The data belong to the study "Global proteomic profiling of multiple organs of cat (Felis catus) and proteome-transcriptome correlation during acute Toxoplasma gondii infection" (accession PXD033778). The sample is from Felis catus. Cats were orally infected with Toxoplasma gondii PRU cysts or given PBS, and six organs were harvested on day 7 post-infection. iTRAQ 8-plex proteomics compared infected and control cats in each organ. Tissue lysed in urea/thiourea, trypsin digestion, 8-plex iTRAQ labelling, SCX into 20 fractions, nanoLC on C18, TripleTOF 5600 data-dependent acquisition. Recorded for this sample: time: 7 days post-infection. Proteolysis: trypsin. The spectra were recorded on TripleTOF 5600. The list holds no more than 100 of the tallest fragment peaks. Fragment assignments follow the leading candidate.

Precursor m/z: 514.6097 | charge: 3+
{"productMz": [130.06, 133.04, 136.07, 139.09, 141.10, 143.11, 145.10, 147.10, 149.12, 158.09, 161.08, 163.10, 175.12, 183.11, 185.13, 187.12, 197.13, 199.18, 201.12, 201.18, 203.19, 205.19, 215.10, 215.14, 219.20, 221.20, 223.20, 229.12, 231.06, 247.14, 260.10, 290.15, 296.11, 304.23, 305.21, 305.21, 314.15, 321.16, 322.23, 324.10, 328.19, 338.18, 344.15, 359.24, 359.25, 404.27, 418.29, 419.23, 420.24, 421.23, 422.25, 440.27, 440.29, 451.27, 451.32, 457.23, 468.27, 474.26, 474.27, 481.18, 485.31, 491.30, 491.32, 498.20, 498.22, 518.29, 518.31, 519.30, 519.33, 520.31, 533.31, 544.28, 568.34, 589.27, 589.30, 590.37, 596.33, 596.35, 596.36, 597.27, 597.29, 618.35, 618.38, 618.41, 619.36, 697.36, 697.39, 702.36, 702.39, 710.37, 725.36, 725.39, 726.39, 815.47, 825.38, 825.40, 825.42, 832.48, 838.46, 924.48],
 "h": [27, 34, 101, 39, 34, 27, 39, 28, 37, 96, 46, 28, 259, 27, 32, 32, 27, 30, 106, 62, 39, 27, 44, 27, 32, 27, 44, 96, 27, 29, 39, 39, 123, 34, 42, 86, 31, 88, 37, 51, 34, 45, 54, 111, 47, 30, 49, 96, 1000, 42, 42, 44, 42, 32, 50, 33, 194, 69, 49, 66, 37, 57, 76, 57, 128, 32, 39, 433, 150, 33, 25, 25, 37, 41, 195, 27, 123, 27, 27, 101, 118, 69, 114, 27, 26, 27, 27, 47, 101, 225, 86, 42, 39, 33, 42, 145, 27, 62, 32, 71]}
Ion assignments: {"133.04": "immonium C(cam)", "136.07": "immonium Y", "158.09": "y1-NH3", "161.08": "y2-NH3²⁺", "175.12": "y1", "305.21": "intact tag", "321.16": "y2-NH3", "338.18": "y2", "420.24": "b1", "481.18": "y3-NH3", "491.32": "a2", "498.22": "y3", "519.30": "b2", "590.37": "a3", "597.27": "y4", "618.38": "b3", "710.37": "y5", "825.40": "y6", "832.48": "b5", "924.48": "y7"}
Likeliest peptide: [iTRAQ8plex]-DVVVDLVC[Carbamidomethyl]YR (high, 99%)
Mass error: -9.9 ppm
Matched intensity: 44%
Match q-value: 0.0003